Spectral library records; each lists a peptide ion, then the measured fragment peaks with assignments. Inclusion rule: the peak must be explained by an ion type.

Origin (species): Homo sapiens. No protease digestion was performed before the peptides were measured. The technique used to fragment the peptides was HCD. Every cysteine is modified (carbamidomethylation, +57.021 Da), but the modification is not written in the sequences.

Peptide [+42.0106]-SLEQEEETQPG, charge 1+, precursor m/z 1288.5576
mz: 1270.542, int: 31 = prec-H2O
mz: 1116.465, int: 37 = b9
mz: 1098.456, int: 154 = b9-H2O
mz: 988.410, int: 250 = b8
mz: 970.399, int: 200 = b8-H2O
mz: 887.362, int: 381 = b7
mz: 869.352, int: 79 = b7-H2O
mz: 859.367, int: 28 = a7
mz: 758.319, int: 792 = b6
mz: 741.293, int: 54 = b6-NH3
mz: 740.309, int: 85 = b6-H2O
mz: 629.277, int: 999 = b5
mz: 612.250, int: 48 = b5-NH3
mz: 611.267, int: 74 = b5-H2O
mz: 601.281, int: 48 = a5
mz: 531.241, int: 22 = y5
mz: 516.192, int: 194 = int(EQEE)
mz: 500.235, int: 382 = b4
mz: 489.182, int: 52 = int(EEET)
mz: 488.200, int: 52 = int(EETQ)
mz: 388.134, int: 61 = int(EEE)
mz: 387.151, int: 222 = int(EQE)
mz: 372.176, int: 385 = b3
mz: 371.192, int: 76 = int(LEQ)
mz: 370.124, int: 52 = int(EEE-H2O)
mz: 369.140, int: 62 = int(EQE-H2O)
mz: 301.150, int: 23 = y3
mz: 283.139, int: 29 = y3-H2O
mz: 259.092, int: 43 = int(EE)
mz: 258.108, int: 295 = int(EQ)
mz: 243.134, int: 68 = b2
mz: 241.081, int: 27 = int(EE-H2O)
mz: 240.097, int: 40 = int(EQ-H2O)
mz: 230.113, int: 20 = int(TQ)
mz: 173.092, int: 42 = y2
Assignment confidence: secure